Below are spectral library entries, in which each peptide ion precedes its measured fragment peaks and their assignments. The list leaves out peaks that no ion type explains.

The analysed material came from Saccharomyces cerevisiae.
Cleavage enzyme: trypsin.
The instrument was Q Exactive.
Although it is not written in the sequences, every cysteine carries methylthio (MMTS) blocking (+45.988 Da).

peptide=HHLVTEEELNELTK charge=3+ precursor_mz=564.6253
129.102 : 999 [y1-H2O]; 130.086 : 315 [y1-NH3]; 147.112 : 568 [y1]; 230.146 : 141 [y2-H2O]; 248.160 : 286 [y2]; 275.125 : 444 [b2]
285.658 : 229 [b5-H2O^2]; 361.242 : 81 [y3]; 370.198 : 262 [b3-H2O]; 388.208 : 131 [b3]; 487.278 : 329 [b4]; 490.287 : 112 [y4]
570.312 : 288 [b5-H2O]; 588.321 : 84 [b5]; 604.325 : 328 [y5]; 717.400 : 347 [y6]
Match confidence: 0.99

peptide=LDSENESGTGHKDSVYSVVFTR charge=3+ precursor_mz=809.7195
201.122 : 178 [a2]; 229.118 : 591 [b2]; 298.139 : 113 [b3-H2O]; 316.150 : 100 [b3]; 423.235 : 160 [y3]; 522.301 : 473 [y4]
621.371 : 132 [y5]; 708.400 : 649 [y6]; 870.432 : 207 [y16^2]; 871.463 : 999 [y7]; 991.982 : 152 [y18^2]; 1100.026 : 158 [y20^2]
1100.527 : 371 [y20^2 iso1]; 1172.590 : 193 [y10]; 1300.683 : 164 [y11]
Match confidence: 0.99

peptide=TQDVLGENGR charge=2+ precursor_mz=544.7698
84.045 : 112 [E-H2O immonium]; 86.097 : 31 [L/I immonium]; 101.071 : 37 [Q immonium]; 175.118 : 30 [y1]; 202.118 : 41 [a2]; 212.100 : 31 [b2-H2O]
230.113 : 521 [b2]; 244.091 : 56 [internal QD]; 327.129 : 58 [b3-H2O]; 328.112 : 122 [b3-NH3]; 343.159 : 32 [internal QDV]; 345.140 : 618 [b3]
346.183 : 173 [y3]; 416.215 : 51 [a4]; 444.208 : 58 [b4]; 475.222 : 48 [y4]; 515.220 : 47 [y5-NH3]; 532.246 : 764 [y5]
628.304 : 38 [y6-NH3]; 645.329 : 855 [y6]; 744.397 : 375 [y7]; 859.423 : 999 [y8]; 970.455 : 53 [y9-NH3]
Match confidence: 0.99

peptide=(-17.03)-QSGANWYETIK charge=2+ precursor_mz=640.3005
101.071 : 178 [Q immonium]; 102.055 : 60 [E immonium]; 129.066 : 140 [internal GA]; 129.102 : 453 [y1-H2O]; 130.086 : 430 [y1-NH3]; 136.076 : 173 [Y immonium]
147.112 : 813 [y1]; 159.091 : 169 [W immonium]; 171.076 : 44 [a2]; 181.060 : 62 [b2-H2O]; 186.087 : 44 [internal AN]; 187.143 : 260 [internal TI-CO]
197.128 : 44 [internal TI-H2O]; 199.071 : 38 [b2]; 215.139 : 112 [internal TI]; 228.097 : 93 [a3]; 243.109 : 178 [internal GAN]; 256.093 : 119 [b3]
260.196 : 241 [y2]; 273.133 : 56 [internal NW-CO]; 293.111 : 47 [internal YE]; 299.134 : 393 [a4]; 301.130 : 44 [internal NW]; 327.129 : 321 [b4]
350.147 : 49 [internal WY]; 361.243 : 382 [y3]; 376.146 : 81 [internal YET-H2O]; 394.160 : 100 [internal YET]; 413.177 : 39 [a5]; 441.171 : 261 [b5]
472.276 : 118 [y4-H2O]; 490.285 : 421 [y4]; 610.225 : 111 [b6-NH3]; 627.249 : 347 [b6]; 631.785 : 155 [parent-NH3^2]; 653.348 : 999 [y5]
773.286 : 51 [b7-NH3]; 839.430 : 562 [y6]; 902.329 : 43 [b8-NH3]; 936.442 : 152 [y7-NH3]; 953.472 : 282 [y7]; 1003.373 : 44 [b9-NH3]
Match confidence: 0.99

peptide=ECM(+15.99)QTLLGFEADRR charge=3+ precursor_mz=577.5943
120.080 : 427 [F immonium]; 166.113 : 510 [y2^2]; 175.119 : 554 [y1]; 251.051 : 123 [a2]; 331.219 : 910 [y2]; 408.070 : 640 [b3-H2O]
425.099 : 116 [internal CM(+15.99)Q]; 425.713 : 564 [y7^2]; 482.250 : 729 [y8^2]; 538.796 : 725 [y9^2]; 589.317 : 951 [y10^2]; 644.333 : 290 [y11-H2O^2]
644.837 : 999 [y11-NH3^2]; 653.341 : 833 [y11^2]; 694.861 : 156 [y12-CH4SO^2]; 726.860 : 142 [y12^2]; 770.299 : 775 [b13-NH3^2]; 833.390 : 303 [y7-NH3]
Match confidence: 0.99

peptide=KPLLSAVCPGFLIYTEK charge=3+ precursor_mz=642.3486
136.075 : 311 [Y immonium]; 147.112 : 180 [y1]; 201.123 : 246 [internal LS]; 233.164 : 234 [internal FL-CO]; 261.158 : 175 [internal FL]; 377.202 : 228 [y3]
540.262 : 677 [y4]; 610.392 : 346 [b6]; 653.346 : 679 [y5]; 709.456 : 999 [b7]; 766.434 : 322 [y6]; 858.448 : 602 [b8]
970.521 : 214 [y8]; 1067.575 : 329 [y9]
Match confidence: 0.99